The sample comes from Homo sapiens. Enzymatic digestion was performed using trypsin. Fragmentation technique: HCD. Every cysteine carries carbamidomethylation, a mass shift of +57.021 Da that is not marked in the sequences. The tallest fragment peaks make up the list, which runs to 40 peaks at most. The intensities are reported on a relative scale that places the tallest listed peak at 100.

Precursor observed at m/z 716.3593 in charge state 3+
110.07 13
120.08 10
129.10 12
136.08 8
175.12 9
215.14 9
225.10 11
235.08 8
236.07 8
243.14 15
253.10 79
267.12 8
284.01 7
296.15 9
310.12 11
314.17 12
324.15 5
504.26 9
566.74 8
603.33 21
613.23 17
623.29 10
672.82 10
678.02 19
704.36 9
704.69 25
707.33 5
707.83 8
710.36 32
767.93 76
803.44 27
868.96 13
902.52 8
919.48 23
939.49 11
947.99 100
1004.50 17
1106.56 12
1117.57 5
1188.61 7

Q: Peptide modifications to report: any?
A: The answer is no.

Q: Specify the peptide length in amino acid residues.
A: The peptide has 19 residues.

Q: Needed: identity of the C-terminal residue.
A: Arginine, R.

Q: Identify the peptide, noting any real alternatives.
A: DHGTSDFRESLVSLVQNSR
P(correct): 99%

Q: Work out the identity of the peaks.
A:
ion	m/z
immonium H	110.07
immonium F	120.08
y(1)	175.12
a(2)	225.10
b(2)-H2O	235.08
b(2)	253.10
b(3)	310.12
y(4)	504.26
b(10)++	566.74
y(5)	603.33
b(6)	613.23
b(11)++	623.29
b(12)++	672.82
y(18)+++	678.02
b(13)-H2O++	707.33
b(13)-NH3++	707.83
precursor-H2O+++	710.36
y(13)++	767.93
y(7)	803.44
y(15)++	868.96
y(8)	902.52
y(16)++	919.48
y(17)-NH3++	939.49
y(17)++	947.99